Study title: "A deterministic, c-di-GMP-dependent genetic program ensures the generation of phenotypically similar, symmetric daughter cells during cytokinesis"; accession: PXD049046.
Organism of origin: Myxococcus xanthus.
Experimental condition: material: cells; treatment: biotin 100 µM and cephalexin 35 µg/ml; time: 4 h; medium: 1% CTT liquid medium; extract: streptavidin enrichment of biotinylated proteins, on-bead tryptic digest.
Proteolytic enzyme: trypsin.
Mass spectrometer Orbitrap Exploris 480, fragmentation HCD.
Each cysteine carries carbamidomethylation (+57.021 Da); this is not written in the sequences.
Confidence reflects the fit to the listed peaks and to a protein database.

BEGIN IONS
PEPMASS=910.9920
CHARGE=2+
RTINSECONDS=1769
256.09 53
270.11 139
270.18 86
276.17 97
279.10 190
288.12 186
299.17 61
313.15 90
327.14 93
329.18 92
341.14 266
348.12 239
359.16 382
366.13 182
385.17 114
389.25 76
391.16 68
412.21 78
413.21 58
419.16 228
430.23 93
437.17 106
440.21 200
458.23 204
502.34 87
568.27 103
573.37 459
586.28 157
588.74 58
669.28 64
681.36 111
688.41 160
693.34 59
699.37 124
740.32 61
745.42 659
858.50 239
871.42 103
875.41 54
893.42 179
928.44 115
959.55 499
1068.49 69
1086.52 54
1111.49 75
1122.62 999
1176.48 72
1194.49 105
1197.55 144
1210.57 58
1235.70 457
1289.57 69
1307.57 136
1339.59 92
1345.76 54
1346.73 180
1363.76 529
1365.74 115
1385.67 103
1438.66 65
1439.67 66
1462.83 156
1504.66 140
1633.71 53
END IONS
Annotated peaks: 276.17: y2 | 389.25: y3 | 502.34: y4 | 573.37: y5 | 745.42: y7 | 858.50: y8 | 959.55: y9 | 1122.62: y10 | 1235.70: y11 | 1363.76: y12 | 1462.83: y13 | 288.12: b3 | 359.16: b4 | 458.23: b5 | 586.28: b6 | 699.37: b7 | 1346.73: y12-NH3 | 270.11: b3-H2O | 341.14: b4-H2O | 440.21: b5-H2O | 568.27: b6-H2O | 681.36: b7-H2O | 430.23: a5 | 299.17: int. AVQ | 329.18: int. SAAV
ID: ESAAVQIYTLGN[Deamidated]ALLTR, confident, 99%
Mods: deamidation on N12
Chemical formula: C80H133N21O27
Error: +0.8 ppm
Explained intensity: 63%
Bond coverage: 12 of 16
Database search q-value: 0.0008
Organism: Myxococcus xanthus
Stretches of unproven order: E1-A3, G11-N12, T16-R17